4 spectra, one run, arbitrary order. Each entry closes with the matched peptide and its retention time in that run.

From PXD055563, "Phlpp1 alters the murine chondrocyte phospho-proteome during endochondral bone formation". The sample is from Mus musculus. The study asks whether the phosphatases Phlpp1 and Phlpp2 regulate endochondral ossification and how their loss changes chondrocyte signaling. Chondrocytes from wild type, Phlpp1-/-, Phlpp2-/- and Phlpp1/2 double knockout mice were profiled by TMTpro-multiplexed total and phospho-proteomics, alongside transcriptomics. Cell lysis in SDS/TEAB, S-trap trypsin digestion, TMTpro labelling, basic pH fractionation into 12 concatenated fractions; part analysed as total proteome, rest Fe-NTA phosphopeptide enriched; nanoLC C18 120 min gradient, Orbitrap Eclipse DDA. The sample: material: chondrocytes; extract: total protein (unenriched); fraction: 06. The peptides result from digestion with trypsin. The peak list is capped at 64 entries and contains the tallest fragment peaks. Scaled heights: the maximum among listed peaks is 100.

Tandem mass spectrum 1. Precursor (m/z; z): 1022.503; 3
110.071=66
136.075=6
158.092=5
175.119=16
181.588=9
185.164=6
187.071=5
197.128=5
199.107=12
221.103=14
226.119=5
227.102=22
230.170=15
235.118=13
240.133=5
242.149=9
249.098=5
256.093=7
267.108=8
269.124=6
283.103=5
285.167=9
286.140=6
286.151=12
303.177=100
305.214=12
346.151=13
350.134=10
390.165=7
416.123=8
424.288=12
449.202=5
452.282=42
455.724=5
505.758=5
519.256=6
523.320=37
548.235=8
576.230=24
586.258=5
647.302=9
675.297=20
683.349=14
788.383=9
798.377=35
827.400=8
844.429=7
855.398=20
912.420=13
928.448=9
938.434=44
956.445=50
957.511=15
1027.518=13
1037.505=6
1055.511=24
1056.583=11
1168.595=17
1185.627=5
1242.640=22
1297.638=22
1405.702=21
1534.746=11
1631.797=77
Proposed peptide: [TMTpro]-FAC[Carbamidomethyl]N[Deamidated]GTVIEHPEYGEVIQLQGDQR - 0.99
Interpreted peaks:
ion	m/z
immonium H	110.07
immonium Y	136.08
y1-NH3	158.09
y1	175.12
internal GE	187.07
internal PE-CO	199.11
internal PE	227.10
internal HP	235.12
internal IQ	242.15
internal EH-H2O	249.10
internal EH	267.11
y2-H2O	285.17
internal GEV	286.14
y2-NH3	286.15
y2	303.18
intact tag	305.21
internal EYG	350.13
internal PEY	390.17
a1	424.29
internal YGEV	449.20
b1	452.28
b2	523.32
internal PEYGE	576.23
y5-NH3	586.26
internal PEYGEV	675.30
b3	683.35
b4	798.38
y7-NH3	827.40
y7	844.43
b5	855.40
a6	928.45
b6-H2O	938.43
b6	956.45
y8	957.51
a7	1027.52
b7-H2O	1037.51
b7	1055.51
y9	1056.58
b8	1168.60
y10	1185.63
y11	1242.64
b9	1297.64
y12	1405.70
y13	1534.75
y14	1631.80
Retention time: 89.9 min

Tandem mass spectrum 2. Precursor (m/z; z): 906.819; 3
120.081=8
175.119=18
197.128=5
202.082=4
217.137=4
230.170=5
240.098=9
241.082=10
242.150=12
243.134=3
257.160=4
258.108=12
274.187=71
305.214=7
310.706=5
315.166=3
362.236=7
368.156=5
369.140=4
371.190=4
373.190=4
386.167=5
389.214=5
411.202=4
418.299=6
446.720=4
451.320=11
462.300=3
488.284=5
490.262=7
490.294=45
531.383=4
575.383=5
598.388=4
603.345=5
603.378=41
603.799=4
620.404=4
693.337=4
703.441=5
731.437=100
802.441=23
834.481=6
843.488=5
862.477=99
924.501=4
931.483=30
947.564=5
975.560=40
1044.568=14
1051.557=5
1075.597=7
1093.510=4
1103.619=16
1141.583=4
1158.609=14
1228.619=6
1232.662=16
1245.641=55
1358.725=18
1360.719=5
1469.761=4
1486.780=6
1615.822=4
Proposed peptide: [TMTpro]-GQLQMIQEQISNLEAQITDVR - 0.99
Interpreted peaks:
ion	m/z
y1	175.12
internal SN	202.08
internal QE-H2O	240.10
internal QL	242.15
internal LE	243.13
y2-NH3	257.16
internal QE	258.11
y2	274.19
intact tag	305.21
internal ISN	315.17
b1	362.24
internal QEQ-H2O	368.16
internal IQE	371.19
internal LQM	373.19
internal QEQ	386.17
y3	389.21
a2	462.30
y4	490.26
b2	490.29
a3	575.38
y5	603.35
b3	603.38
a4	703.44
b4	731.44
y7	802.44
a5	834.48
b5	862.48
y8	931.48
a6	947.56
b6	975.56
y9	1044.57
b7	1103.62
y10-NH3	1141.58
y10	1158.61
y11-NH3	1228.62
b8	1232.66
y11	1245.64
y12	1358.73
b9	1360.72
y13-NH3	1469.76
y13	1486.78
y14	1615.82
Retention time: 130.3 min

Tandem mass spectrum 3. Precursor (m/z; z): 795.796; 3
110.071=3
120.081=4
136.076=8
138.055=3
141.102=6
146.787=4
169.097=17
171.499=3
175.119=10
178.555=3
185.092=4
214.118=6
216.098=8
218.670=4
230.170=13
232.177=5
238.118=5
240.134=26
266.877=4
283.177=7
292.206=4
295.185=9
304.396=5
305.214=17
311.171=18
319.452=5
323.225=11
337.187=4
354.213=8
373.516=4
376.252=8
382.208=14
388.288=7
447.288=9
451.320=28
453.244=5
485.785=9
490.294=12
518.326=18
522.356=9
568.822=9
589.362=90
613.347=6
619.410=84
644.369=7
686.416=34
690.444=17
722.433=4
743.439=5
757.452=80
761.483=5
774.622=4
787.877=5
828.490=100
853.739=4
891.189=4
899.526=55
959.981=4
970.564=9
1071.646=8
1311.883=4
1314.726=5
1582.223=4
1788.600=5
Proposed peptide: [TMTpro]-AAAAPAAAATTAAPAAAAAPAK[TMTpro] - 0.99
Interpreted peaks:
ion	m/z
internal AP-CO	141.10
internal AP	169.10
internal AAA	214.12
internal AAP	240.13
intact tag	305.21
internal AAAP	311.17
b1	376.25
internal PAAAA	382.21
b2	447.29
y1	451.32
internal PAAAAA	453.24
b3	518.33
y2	522.36
b4	589.36
y3	619.41
b5	686.42
y4	690.44
b6	757.45
y5	761.48
b7	828.49
b8	899.53
b9	970.56
y9	1071.65
b13	1314.73
Retention time: 64.9 min

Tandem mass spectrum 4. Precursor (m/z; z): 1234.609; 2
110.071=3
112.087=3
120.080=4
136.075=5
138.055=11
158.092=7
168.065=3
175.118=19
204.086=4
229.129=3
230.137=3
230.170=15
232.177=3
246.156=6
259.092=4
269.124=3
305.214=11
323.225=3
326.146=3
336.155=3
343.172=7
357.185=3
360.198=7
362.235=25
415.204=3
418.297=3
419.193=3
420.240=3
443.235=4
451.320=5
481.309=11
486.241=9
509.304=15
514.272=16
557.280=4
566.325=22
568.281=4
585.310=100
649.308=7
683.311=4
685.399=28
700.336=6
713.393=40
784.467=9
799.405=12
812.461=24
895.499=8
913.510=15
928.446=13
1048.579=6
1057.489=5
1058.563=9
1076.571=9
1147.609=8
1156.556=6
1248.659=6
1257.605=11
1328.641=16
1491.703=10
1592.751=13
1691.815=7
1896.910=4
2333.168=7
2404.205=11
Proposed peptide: [TMTpro]-GFGFVTYATVEEVDAAM[Oxidation]NAR - 0.99
Interpreted peaks:
ion	m/z
immonium R-NH3	112.09
immonium F	120.08
immonium Y	136.08
y1-NH3	158.09
y1	175.12
y2-NH3	229.13
y2	246.16
intact tag	305.21
internal TYA	336.16
y3-NH3	343.17
y3	360.20
b1	362.24
y4-CH4SO	443.24
a2	481.31
b2	509.30
y5-CH4SO	514.27
b3	566.33
y6-CH4SO	585.31
y6	649.31
a4	685.40
y7-CH4SO	700.34
b4	713.39
a5	784.47
y8-CH4SO	799.41
b5	812.46
b6-H2O	895.50
b6	913.51
y9-CH4SO	928.45
a7	1048.58
y10-CH4SO	1057.49
b7-H2O	1058.56
b7	1076.57
b8	1147.61
y11-CH4SO	1156.56
b9	1248.66
y12-CH4SO	1257.61
y13-CH4SO	1328.64
y14-CH4SO	1491.70
y15-CH4SO	1592.75
y16-CH4SO	1691.82
Retention time: 111.5 min